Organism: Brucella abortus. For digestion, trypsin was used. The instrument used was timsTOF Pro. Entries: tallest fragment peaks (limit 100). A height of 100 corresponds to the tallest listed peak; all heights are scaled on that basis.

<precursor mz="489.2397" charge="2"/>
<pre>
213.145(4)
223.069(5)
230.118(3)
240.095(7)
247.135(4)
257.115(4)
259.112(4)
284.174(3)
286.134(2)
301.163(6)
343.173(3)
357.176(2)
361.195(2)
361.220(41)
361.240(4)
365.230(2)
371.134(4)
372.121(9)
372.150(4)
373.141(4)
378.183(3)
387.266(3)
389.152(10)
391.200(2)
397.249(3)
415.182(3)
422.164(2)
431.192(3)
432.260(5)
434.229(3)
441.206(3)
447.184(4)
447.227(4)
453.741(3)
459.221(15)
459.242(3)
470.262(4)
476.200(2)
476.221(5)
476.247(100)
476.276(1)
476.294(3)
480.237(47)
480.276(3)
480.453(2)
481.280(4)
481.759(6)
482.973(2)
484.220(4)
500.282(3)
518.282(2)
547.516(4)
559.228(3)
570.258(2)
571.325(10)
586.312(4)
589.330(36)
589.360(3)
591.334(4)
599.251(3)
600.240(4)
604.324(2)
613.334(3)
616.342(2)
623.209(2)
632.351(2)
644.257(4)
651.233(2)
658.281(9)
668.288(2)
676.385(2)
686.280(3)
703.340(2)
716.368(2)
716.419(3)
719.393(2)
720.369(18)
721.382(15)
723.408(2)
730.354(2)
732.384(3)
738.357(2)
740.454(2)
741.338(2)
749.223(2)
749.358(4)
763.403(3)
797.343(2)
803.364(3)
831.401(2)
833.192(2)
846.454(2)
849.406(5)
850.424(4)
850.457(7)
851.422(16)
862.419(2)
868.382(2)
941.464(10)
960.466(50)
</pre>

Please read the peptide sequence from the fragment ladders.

Precursor neutral mass is 976.465 Da (m/z 489.2397, charge state 2+).

y ladder from the C-terminus, baseline water + proton = 19.018:
y ion 361.220: +342.202 = residues left unassigned
y ion 476.247: +115.027 = a mass that would fit D
y ion 589.330: +113.083 = L/I
y ion 720.369: +131.039 = M
y ion 849.406: +129.037 = E
Remainder from the last y ion to MH+: 128.07 = Q

Starting from a proton (1.007), the b series reads from the N-terminus:
b ion 389.152: +388.145 = residues left unassigned
b ion 803.364: +414.212 = residues left unassigned
Last b ion to whole peptide (MH+, less water): 156.10 = R

The complement of y 361.220 lies 186.10 from b 803.364: a gap that may be S + V (this step gives no order)

That gives QEML<115.027><186.10>R; these steps do not settle the rest. L is written for L/I.

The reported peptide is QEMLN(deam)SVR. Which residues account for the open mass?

115.027 Da is N(deam), whose residues add up to 115.027.
186.10 Da is SV, whose residues add up to 186.100.
Peptide mass: 976.465 Da (calculated).

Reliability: secure
Peak assignments: 230.118: a2, 240.095: b2-H2O, 361.220: y3, 371.134: b3-H2O, 372.121: b3-NH3, 389.152: b3, 459.221: y4-NH3, 476.247: y4, 480.237: prec-H2O^2, 484.220: b4-H2O, 571.325: y5-H2O, 589.330: y5, 599.251: b5-H2O, 600.240: b5-NH3, 686.280: b6-H2O, 703.340: y6-NH3, 720.369: y6, 803.364: b7, 831.401: y7-H2O, 849.406: y7